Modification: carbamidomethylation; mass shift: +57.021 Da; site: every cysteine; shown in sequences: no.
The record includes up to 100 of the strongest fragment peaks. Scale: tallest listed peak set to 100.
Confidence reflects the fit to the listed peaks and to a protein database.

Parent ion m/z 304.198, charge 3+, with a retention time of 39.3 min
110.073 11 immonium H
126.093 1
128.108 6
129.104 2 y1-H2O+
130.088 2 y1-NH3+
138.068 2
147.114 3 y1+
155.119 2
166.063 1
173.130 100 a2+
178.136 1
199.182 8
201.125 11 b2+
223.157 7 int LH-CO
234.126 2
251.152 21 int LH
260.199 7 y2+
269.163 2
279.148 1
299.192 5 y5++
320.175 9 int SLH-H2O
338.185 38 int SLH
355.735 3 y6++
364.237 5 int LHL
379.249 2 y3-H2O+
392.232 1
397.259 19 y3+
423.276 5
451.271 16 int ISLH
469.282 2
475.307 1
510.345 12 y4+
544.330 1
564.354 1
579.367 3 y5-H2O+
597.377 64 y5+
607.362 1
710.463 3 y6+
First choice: SLISLHLK
Conf.: 0.99
Calculated monoisotopic mass: 909.5648 Da; Share of listed intensity explained: 90%; Stretches of unproven order: S1-L2

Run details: Sample species: Homo sapiens. Peptides were generated by digestion with trypsin. Frag. method: HCD.